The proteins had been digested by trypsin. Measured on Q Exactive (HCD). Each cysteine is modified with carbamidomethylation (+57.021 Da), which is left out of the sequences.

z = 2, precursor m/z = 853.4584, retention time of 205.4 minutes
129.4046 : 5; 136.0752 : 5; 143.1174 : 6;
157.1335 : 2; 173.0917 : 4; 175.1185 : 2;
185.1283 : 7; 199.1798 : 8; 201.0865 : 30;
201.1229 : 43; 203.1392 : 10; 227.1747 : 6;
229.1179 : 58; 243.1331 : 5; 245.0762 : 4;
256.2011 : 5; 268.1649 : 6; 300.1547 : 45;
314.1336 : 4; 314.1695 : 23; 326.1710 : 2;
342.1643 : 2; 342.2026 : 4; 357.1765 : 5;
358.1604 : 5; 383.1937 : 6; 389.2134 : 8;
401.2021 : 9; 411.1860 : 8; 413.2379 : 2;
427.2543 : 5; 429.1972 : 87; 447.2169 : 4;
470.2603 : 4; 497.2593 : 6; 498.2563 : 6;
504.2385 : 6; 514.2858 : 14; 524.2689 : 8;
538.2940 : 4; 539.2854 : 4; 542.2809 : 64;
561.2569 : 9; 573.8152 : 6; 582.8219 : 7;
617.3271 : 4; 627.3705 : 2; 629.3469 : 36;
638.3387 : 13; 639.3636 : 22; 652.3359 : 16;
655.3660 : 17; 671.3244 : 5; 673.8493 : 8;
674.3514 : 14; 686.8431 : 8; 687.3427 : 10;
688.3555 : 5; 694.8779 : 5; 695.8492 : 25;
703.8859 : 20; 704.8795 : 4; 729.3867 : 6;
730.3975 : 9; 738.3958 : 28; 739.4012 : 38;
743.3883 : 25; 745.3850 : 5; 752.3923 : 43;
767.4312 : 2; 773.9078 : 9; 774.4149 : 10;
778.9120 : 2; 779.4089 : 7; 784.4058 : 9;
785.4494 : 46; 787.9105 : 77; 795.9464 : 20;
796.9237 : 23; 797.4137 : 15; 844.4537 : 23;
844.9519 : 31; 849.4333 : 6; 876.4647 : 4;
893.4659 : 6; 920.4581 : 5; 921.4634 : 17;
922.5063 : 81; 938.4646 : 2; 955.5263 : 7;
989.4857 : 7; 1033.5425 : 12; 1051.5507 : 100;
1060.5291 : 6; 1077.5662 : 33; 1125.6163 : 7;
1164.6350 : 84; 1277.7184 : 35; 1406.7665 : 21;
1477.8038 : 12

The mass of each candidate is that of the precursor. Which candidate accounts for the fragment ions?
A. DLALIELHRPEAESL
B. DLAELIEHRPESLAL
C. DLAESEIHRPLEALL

Candidate B.

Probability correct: 99%
Peak assignments: 173.09 = AE-CO internal; 185.13 = y2-H2O; 199.18 = LI-CO internal; 201.09 = AE internal; 201.12 = a2; 203.14 = y2; 227.17 = LI internal; 229.12 = b2; 243.13 = EL internal; 300.15 = b3; 314.13 = PES internal; 314.17 = LAE internal; 401.20 = a4; 411.19 = b4-H2O; 427.25 = LAEL internal; 429.20 = b4; 498.26 = PESLA internal; 514.29 = y5-H2O; 524.27 = b5-H2O; 539.29 = b9^2; 542.28 = b5; 573.82 = y10-H2O^2; 582.82 = y10^2; 627.37 = a6; 629.35 = y6; 639.36 = y11^2; 652.34 = b11^2; 655.37 = b6; 686.84 = b12-H2O^2; 687.34 = b12-NH3^2; 694.88 = y12-H2O^2; 695.85 = b12^2; 703.89 = y12^2; 730.40 = y13-H2O^2; 739.40 = y13^2; 743.39 = b13-H2O^2; 752.39 = b13^2; 767.43 = y7-H2O; 778.91 = b14-H2O^2; 784.41 = b7; 785.45 = y7; 787.91 = b14^2; 795.95 = y14^2; 844.45 = p-H2O^2; 844.95 = p-NH3^2; 893.47 = a8; 921.46 = b8; 922.51 = y8; 1033.54 = y9-H2O; 1051.55 = y9; 1060.53 = b9-NH3; 1077.57 = b9; 1164.64 = y10; 1277.72 = y11; 1406.77 = y12; 1477.80 = y13